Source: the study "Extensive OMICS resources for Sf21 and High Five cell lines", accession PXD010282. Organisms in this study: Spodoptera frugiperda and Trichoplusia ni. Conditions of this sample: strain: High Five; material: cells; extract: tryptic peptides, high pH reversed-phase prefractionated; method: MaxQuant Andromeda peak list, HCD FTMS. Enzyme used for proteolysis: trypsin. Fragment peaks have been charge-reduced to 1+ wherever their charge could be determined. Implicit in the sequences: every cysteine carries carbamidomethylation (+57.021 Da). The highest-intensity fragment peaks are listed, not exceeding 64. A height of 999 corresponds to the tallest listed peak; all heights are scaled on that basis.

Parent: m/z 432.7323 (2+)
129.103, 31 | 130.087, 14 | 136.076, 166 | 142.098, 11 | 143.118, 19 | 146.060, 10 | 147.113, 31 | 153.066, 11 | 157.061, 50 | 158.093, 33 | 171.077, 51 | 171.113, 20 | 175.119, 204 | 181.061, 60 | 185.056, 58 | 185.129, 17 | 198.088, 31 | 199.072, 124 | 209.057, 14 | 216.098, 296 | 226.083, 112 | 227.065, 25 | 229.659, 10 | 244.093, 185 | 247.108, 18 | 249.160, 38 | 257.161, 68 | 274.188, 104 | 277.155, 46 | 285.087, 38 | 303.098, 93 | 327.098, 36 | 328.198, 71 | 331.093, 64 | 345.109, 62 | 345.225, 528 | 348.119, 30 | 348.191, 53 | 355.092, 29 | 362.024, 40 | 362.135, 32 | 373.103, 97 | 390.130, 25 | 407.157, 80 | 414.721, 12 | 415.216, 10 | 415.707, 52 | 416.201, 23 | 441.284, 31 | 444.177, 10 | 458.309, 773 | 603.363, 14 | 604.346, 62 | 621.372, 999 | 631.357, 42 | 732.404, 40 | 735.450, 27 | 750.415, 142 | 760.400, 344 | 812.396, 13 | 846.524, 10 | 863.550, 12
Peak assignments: y1+ +R 175.119; y2+ +V 274.188; y3+ +A 345.225; y4+ +L 458.309; y4++ 229.659; y5+ +Y 621.372; y6+ +E 750.415; b2+ +NE 244.093; b3+ +Y 407.157; y1-NH3+ 158.093; y2-NH3+ 257.161; y3-NH3+ 328.198; y4-NH3+ 441.284; y5-NH3+ 604.346; y6-H2O+ 732.404; b2-H2O+ 226.083; b2-NH3+ 227.065; b3-NH3+ 390.130; a2+ 216.098; internal-AV-CO 143.118; internal-AV 171.113; internal-LA 185.129; internal-YL-CO 249.160; internal-YL 277.155; internal-YLA 348.191; imm(Y) 136.076
Possible identities: {"NEYLAVR": "near certain"}
Formula: C38H61N11O12
Share of listed intensity explained: 72%
Bonds covered: 6 of 6
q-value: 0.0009
Precursor neutral mass: 863.450 Da